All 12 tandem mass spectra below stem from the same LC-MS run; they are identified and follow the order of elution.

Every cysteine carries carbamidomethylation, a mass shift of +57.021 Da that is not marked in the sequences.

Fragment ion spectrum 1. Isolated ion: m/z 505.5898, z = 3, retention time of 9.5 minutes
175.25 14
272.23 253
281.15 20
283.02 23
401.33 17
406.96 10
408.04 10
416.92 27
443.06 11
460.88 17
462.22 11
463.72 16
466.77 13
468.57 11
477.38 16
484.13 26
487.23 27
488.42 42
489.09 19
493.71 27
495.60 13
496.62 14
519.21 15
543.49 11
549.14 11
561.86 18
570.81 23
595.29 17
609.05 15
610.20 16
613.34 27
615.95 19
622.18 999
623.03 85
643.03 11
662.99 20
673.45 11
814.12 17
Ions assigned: 272.23 is y2 | 487.23 is y8++ | 622.18 is b10++ | 613.34 is b10-H2O++
Rank 1: RQEEKTDQIDPR, fairly high, 90%

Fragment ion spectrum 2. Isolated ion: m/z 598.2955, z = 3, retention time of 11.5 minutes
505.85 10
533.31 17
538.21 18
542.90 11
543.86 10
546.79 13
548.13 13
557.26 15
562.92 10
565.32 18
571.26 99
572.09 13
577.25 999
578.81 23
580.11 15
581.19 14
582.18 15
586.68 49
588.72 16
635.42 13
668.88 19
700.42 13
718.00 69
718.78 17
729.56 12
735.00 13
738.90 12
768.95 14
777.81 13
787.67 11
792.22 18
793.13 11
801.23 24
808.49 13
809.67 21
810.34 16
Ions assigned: 718.00 is b13++
Rank 1: YHRRPGSM[+15.9949]GAASFPSR, fairly high, 90%

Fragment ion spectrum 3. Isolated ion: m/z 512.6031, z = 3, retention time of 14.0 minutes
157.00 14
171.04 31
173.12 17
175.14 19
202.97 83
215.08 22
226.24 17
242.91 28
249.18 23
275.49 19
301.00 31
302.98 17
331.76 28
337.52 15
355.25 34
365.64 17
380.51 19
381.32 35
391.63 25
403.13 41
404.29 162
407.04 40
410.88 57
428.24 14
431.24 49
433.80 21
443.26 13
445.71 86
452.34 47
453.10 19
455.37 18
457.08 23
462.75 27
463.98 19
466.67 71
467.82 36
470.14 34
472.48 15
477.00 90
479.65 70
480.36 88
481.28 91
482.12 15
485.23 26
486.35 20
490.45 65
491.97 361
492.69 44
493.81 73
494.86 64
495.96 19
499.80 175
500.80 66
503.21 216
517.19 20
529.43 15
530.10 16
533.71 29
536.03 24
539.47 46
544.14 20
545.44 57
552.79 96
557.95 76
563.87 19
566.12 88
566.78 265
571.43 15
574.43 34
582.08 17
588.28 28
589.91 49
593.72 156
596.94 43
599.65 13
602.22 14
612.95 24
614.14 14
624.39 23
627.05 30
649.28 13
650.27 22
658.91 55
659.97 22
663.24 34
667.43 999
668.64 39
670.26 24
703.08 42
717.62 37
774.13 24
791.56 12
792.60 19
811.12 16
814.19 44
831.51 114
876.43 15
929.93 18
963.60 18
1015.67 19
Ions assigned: 404.29 is y4 | 503.21 is y5 | 667.43 is y14++ | 202.97 is b2 | 407.04 is b4 | 566.78 is b12++ | 485.23 is y5-H2O
Rank 1: TTFGGKGANQAVASAR, high, 99%

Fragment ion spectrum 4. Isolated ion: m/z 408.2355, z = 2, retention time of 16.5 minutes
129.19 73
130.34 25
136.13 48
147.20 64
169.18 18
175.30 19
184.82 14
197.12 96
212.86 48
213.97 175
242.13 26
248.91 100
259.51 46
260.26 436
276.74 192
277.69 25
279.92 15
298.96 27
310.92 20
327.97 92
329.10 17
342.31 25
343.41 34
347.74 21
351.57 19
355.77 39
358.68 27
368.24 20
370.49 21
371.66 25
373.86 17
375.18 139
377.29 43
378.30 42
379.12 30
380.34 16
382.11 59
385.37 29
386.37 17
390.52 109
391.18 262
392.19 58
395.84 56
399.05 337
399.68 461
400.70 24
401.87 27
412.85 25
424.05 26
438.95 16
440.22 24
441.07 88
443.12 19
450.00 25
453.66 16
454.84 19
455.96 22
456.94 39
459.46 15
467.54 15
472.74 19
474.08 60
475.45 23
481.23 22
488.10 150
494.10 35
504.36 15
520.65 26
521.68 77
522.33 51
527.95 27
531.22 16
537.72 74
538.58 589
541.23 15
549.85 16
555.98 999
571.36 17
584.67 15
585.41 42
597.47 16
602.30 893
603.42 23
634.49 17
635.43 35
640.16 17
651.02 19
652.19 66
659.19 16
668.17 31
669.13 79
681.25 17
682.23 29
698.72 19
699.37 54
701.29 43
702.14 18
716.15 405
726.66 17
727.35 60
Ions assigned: 260.26 is y2 | 375.18 is y3 | 488.10 is y4 | 602.30 is y5 | 716.15 is y6 | 213.97 is b2 | 327.97 is b3 | 441.07 is b4 | 555.98 is b5 | 669.13 is b6 | 197.12 is b2-NH3 | 310.92 is b3-NH3 | 424.05 is b4-NH3 | 652.19 is b6-NH3 | 399.05 is prec-H2O++ | 603.42 is y5 13C
Rank 1: VNNIDLK, high, 99%

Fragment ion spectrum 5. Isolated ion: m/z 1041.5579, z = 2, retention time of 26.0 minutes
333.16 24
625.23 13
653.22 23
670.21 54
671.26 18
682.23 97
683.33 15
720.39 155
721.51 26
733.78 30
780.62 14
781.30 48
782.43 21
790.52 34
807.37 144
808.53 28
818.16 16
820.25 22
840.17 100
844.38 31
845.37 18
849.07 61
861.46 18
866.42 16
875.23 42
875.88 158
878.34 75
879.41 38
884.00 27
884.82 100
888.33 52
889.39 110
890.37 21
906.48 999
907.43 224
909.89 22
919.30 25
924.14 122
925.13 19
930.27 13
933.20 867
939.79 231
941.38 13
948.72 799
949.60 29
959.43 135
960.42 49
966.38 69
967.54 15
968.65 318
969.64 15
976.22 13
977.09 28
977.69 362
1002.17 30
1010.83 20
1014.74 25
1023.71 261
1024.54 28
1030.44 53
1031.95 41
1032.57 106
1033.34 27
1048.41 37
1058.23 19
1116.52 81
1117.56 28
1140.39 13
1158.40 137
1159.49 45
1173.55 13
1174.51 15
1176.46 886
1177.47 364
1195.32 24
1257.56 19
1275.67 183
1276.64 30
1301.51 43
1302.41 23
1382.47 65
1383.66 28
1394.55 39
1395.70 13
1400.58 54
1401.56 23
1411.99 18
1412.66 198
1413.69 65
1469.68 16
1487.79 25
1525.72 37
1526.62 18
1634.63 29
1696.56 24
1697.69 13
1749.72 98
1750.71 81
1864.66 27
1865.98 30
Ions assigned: 333.16 is y3 | 682.23 is y6 | 781.30 is y7 | 966.38 is y9 | 1176.46 is y11 | 1275.67 is y12 | 1412.66 is y13 | 1525.72 is y14 | 849.07 is y16++ | 884.82 is y17++ | 948.72 is y18++ | 670.21 is b7 | 807.37 is b8 | 906.48 is b9 | 1116.52 is b11 | 1173.55 is b12 | 1487.79 is b15 | 1749.72 is b17 | 933.20 is b18++ | 968.65 is b19++ | 840.17 is y16-H2O++ | 653.22 is b7-NH3 | 888.33 is b9-H2O | 889.39 is b9-NH3 | 924.14 is b18-H2O++ | 959.43 is b19-H2O++ | 878.34 is a9 | 1032.57 is prec-H2O++ | 671.26 is b7 13C | 683.33 is y6 13C | 782.43 is y7 13C | 808.53 is b8 13C | 890.37 is b9-NH3 13C | 907.43 is b9 13C | 967.54 is y9 13C | 1117.56 is b11 13C | 1177.47 is y11 13C | 1276.64 is y12 13C | 1413.69 is y13 13C | 1526.62 is y14 13C | 1750.71 is b17 13C
Rank 1: ADKAGNIHVPIGKVSFDDAK, high, 99%

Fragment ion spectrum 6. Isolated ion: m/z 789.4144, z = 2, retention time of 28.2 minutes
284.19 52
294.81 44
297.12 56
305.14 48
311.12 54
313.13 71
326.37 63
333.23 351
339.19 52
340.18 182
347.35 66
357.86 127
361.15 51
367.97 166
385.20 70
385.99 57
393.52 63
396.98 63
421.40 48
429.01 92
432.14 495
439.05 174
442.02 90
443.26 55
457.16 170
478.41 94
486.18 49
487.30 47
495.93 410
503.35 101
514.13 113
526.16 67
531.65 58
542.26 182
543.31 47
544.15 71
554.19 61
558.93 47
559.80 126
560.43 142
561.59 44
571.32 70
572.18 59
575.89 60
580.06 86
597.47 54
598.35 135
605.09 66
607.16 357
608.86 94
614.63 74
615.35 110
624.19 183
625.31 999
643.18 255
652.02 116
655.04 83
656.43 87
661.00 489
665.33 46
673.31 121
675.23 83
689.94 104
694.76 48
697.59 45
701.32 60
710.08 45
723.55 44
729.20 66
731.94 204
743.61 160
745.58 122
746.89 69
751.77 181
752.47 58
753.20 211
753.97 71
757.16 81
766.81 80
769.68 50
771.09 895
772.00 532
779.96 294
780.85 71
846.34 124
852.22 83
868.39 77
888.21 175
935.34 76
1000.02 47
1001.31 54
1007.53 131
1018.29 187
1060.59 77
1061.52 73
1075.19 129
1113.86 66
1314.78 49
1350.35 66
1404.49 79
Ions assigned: 333.23 is y3 | 432.14 is y4 | 661.00 is y7 | 731.94 is y8 | 888.21 is y10 | 689.94 is b6 | 846.34 is b8 | 1018.29 is b10 | 1075.19 is b11 | 558.93 is b5-H2O | 673.31 is b6-NH3 | 771.09 is b7-H2O | 643.18 is y7-H2O or y14++ | 772.00 is b7-H2O 13C
Rank 1: EYNVAIVGATGAVGEK, high, 98%

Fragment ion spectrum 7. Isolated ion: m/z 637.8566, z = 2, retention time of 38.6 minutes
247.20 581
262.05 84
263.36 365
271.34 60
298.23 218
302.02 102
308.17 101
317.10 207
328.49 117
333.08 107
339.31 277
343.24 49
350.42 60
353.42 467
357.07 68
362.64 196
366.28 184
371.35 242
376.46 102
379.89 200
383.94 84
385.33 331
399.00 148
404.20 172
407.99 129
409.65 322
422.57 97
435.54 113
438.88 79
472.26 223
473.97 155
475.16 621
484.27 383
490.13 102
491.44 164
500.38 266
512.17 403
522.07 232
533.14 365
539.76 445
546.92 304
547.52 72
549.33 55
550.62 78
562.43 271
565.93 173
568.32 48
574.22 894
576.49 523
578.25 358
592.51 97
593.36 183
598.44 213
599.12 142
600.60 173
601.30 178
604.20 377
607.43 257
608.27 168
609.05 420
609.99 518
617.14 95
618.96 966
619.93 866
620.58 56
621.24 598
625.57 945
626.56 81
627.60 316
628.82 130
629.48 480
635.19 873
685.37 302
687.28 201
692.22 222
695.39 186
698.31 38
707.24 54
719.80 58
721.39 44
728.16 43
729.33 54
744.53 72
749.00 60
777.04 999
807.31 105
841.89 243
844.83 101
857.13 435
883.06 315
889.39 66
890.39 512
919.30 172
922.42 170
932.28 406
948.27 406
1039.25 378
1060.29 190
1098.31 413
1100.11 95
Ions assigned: 317.10 is y3 | 546.92 is y5 | 777.04 is y7 | 890.39 is y8 | 1060.29 is y10 | 728.16 is b7 | 857.13 is b8 | 357.07 is a4
Rank 1: VDAVLMVETVAK, fairly high, 90%

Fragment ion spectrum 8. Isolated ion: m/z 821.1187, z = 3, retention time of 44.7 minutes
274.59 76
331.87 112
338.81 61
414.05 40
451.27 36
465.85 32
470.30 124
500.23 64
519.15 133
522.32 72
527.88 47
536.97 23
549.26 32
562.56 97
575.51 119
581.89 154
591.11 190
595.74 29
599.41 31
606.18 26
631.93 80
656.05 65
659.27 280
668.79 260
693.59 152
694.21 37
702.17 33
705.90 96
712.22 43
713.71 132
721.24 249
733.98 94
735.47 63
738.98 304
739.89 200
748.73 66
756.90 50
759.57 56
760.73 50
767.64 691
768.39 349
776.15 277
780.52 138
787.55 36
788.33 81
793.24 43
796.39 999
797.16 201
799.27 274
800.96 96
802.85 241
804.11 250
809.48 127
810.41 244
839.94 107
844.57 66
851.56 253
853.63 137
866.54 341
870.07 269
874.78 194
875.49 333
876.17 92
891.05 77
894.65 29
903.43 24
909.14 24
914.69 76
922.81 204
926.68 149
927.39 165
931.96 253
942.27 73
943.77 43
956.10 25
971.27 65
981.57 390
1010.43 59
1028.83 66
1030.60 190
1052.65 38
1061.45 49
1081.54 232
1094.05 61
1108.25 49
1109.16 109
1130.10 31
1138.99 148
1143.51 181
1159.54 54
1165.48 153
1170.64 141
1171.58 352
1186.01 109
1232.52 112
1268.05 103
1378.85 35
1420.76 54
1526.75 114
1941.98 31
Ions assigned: 668.79 is y12++ | 767.64 is y14++ | 796.39 is y15++ | 875.49 is y17++ | 931.96 is y18++ | 981.57 is y19++ | 1081.54 is y21++ | 1138.99 is y22++ | 500.23 is b5 | 599.41 is b6 | 712.22 is b7 | 927.39 is b10 | 922.81 is b19++ | 1420.76 is y13-NH3 | 787.55 is y15-H2O++ | 1130.10 is y22-H2O++ | 756.90 is b16-H2O++
Rank 1: LADLSVLTGGPTPPNPAELLSSRR, fairly high, 90%

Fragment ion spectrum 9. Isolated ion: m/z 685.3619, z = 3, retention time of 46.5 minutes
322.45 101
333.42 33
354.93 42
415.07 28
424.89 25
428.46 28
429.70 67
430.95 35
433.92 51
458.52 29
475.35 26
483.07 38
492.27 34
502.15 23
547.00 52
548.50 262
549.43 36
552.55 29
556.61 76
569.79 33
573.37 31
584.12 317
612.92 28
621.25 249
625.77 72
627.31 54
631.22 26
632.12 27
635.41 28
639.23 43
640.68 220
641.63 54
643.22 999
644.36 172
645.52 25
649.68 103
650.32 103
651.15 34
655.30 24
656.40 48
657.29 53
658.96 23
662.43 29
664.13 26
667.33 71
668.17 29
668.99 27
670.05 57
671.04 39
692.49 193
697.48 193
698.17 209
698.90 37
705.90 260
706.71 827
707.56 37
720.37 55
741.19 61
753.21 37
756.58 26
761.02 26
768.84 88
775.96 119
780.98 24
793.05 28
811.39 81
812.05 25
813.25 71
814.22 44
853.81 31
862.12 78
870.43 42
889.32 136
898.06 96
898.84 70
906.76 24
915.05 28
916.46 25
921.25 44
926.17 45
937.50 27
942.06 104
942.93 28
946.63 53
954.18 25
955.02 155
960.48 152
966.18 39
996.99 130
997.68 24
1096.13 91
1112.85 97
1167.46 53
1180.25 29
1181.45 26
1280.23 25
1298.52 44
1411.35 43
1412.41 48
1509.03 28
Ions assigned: 643.22 is y7 | 322.45 is y7++ | 813.25 is y9 | 415.07 is b4 | 621.25 is b10++ | 1298.52 is b11 | 649.68 is b11++ | 706.71 is b12++ | 898.06 is b17++ | 811.39 is y15-H2O++ | 640.68 is b11-H2O++ | 697.48 is b12-H2O++ | 889.32 is b17-NH3++ or b17-H2O++ | 644.36 is y7 13C | 814.22 is y9 13C
Rank 1: SDIVHLNWFEGIPAGGTLK, high, 99%

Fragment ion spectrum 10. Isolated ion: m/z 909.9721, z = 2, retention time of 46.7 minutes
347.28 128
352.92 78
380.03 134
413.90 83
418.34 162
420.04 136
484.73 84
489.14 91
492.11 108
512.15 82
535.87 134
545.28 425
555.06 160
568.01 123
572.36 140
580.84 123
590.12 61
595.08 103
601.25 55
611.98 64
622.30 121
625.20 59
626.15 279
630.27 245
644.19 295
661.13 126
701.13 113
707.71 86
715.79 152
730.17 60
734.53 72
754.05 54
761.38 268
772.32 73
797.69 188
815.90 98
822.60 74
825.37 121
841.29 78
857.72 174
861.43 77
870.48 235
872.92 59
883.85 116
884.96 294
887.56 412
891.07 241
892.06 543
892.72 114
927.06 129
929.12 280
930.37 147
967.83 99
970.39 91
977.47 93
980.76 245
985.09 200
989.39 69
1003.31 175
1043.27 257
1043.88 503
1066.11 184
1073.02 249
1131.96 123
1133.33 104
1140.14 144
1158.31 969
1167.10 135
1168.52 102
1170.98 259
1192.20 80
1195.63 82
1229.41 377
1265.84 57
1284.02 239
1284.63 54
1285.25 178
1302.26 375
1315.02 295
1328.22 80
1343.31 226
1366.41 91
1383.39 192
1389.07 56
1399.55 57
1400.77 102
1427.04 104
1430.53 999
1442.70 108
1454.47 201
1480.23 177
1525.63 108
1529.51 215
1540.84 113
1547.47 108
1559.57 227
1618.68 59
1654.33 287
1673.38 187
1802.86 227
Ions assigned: 630.27 is y6 | 701.13 is y7 | 1043.27 is y10 | 1158.31 is y11 | 1229.41 is y12 | 1343.31 is y13 | 1430.53 is y14 | 715.79 is y14++ | 1529.51 is y15 | 590.12 is b6 | 661.13 is b7 | 1003.31 is b10 | 1302.26 is b13 | 1559.57 is b16 | 611.98 is y6-H2O | 985.09 is b10-H2O | 1383.39 is b14-H2O | 1454.47 is b15-H2O
Rank 1: GTMVSNADNLDAIVASLK, high, 99%

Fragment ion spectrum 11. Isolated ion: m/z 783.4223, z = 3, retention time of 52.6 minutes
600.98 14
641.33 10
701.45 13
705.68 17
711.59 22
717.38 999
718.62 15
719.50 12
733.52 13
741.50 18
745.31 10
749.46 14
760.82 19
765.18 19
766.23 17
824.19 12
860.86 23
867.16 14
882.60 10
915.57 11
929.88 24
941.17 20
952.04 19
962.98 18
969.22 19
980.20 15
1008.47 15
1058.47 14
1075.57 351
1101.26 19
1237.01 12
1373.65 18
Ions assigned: 1075.57 is y21++ | 717.38 is y21+++ | 711.59 is y21-H2O+++
Rank 1: VVPEGVADVFVKLESFNAGGSVK, fairly high, 90%

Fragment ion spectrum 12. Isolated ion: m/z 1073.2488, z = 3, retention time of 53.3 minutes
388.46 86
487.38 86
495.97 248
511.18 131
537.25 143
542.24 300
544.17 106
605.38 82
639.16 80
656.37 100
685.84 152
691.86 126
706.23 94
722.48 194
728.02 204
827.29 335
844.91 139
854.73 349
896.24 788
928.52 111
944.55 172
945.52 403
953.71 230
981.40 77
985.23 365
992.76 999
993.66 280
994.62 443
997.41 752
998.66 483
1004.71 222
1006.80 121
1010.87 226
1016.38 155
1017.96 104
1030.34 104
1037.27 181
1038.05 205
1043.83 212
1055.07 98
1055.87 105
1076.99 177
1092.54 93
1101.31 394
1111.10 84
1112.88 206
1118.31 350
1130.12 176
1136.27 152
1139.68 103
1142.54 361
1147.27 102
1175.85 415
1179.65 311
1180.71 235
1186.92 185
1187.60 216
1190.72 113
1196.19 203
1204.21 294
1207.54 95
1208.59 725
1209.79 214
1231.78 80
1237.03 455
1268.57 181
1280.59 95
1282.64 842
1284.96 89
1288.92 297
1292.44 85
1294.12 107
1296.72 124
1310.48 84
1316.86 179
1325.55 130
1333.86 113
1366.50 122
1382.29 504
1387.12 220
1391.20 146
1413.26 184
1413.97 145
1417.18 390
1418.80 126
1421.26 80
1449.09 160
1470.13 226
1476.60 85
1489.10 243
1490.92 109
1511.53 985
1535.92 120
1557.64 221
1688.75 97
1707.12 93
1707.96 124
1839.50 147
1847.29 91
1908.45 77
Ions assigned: 487.38 is y4 | 896.24 is y8 | 997.41 is y9 | 1310.48 is y12 | 1196.19 is y23++ | 827.29 is b7 | 1511.53 is b14 | 854.73 is b16++ | 1010.87 is b19++ | 1111.10 is b21++ | 1316.86 is b25++ | 981.40 is b9-H2O | 945.52 is b18-H2O++
Rank 1: VGM[+15.9949]TQFFTANGELVPVTVIEATPNVVLQVK, fairly high, 90%

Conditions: Sample organism: Trichococcus patagoniensis. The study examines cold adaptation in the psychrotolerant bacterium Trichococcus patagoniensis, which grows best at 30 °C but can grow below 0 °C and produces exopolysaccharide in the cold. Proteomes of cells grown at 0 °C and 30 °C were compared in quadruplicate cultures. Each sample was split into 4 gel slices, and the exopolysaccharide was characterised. Conditions of this sample: strain: DSM 18806T; material: cells; treatment: growth at 30 °C; extract: French press lysate, in-gel tryptic digest; fraction: gel slice c. Enzyme used for proteolysis: trypsin. The spectra come from LTQ Orbitrap, and fragmentation was by CID. Fragment masses are of low resolution, good to about 0.5 m/z.